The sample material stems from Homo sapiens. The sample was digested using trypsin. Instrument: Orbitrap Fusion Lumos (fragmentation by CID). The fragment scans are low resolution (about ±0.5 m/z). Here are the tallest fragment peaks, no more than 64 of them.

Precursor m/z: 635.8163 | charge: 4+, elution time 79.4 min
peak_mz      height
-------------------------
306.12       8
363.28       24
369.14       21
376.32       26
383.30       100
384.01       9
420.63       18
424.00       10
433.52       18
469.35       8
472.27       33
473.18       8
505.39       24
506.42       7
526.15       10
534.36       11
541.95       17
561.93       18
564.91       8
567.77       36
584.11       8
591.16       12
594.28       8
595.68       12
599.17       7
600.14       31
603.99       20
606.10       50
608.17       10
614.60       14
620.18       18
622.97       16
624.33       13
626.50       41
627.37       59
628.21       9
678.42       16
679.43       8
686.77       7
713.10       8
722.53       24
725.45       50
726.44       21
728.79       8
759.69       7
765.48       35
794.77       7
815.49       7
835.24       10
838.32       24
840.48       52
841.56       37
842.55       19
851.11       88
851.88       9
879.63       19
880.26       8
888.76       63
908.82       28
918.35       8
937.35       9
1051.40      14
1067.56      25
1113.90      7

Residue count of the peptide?
It contains 18 residues.

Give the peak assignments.
y1 +K[+229.1629] at 376.32, y2 +E at 505.39, y4 +PY at 765.48, y4 2+ at 383.30, y12 2+ at 851.11, b2 +[+229.1629]-IE at 472.27, b4 +PG at 626.50, b5 +V at 725.45, b6 +D at 840.48, b14 2+ at 888.76, y9-H2O 2+ at 678.42, b14-H2O 2+ at 879.63, b2 isotope at 473.18, y2 isotope at 506.42, b5 isotope at 726.44

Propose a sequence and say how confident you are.
[+229.1629]-IEPGVDPDDTYNETPYEK[+229.1629]
Conf.: 99%

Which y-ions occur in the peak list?
y1, y2, y4 and y12.

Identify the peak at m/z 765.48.
m/z 765.48 = y4; the last 4 residues (PYEK), charge 1+.

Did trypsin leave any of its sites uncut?
The peptide contains none.

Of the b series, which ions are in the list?
b2, b4, b5, b6 and b14.